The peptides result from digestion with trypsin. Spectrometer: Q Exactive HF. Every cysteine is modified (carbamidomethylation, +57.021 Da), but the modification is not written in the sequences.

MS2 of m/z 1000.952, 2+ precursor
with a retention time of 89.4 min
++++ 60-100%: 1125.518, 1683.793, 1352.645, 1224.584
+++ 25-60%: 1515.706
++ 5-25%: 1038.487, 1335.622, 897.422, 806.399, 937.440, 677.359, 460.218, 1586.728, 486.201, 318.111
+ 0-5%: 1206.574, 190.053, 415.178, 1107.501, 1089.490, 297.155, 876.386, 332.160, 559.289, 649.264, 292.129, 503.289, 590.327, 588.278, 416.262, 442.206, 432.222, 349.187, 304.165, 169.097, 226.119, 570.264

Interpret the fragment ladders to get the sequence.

In neutral form, the 2+ precursor at m/z 1000.952 has a mass of 1999.889 Da.

The y series is read from the C-terminus and starts from water plus a proton (19.018):
y(n) 416.262: +397.244 = an open gap
y(n) 503.289: +87.027 = S
y(n) 590.327: +87.038 = S
y(n) 677.359: +87.032 = S
y(n) 806.399: +129.040 = E
y(n) 937.440: +131.041 = M
y(n) 1038.487: +101.047 = T
y(n) 1125.518: +87.031 = S
y(n) 1224.584: +99.066 = V
y(n) 1352.645: +128.061 = Q
y(n) 1515.706: +163.061 = Y
y(n) 1683.793: +168.087 = a gap that fits A + P (order open)
Step from the final y ion to the whole peptide (MH+): 317.10 = a gap that fits M + W (order open)

b ions, from the N-terminus, starting at a proton (1.007):
b1 190.053: +189.046 = M(+15.99) with the terminal +42.01
b2 318.111: +128.058 = Q
b4 486.201: +168.090 = a gap that fits A + P (order open)
b5 649.264: +163.063 = Y
b7 876.386: +227.122 = a gap that fits A + R, or L/I + N, or Q + V (order open)

These singly charged ions give only part of the sequence: (ac)-M(ox)Q<gap 168.090>YQVSTMESSS<gap 397.244>.

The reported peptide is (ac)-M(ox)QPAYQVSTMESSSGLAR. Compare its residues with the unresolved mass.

PA accounts for the 168.090 gap (calc. 168.090).
GLAR accounts for the 397.244 gap (calc. 397.244).
The peptide's calculated mass is 1999.898 Da.

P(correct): 0.99
Fragment annotation:
416.262	y4
503.289	y5 +S
590.327	y6 +S
677.359	y7 +S
806.399	y8 +E
937.440	y9 +M
1038.487	y10 +T
1125.518	y11 +S
1224.584	y12 +V
1352.645	y13 +Q
1515.706	y14 +Y
1683.793	y16 +PA
190.053	b1 +(ac)-M(ox)
318.111	b2 +Q
486.201	b4 +PA
649.264	b5 +Y
876.386	b7 +QV
460.218	y9-H2O^2
1107.501	y11-H2O
1206.574	y12-H2O
1335.622	y13-NH3
897.422	y17-H2O^2
169.097	internal PA
226.119	internal QP
292.129	internal YQ
297.155	internal QPA
332.160	internal PAY
559.289	internal PAYQV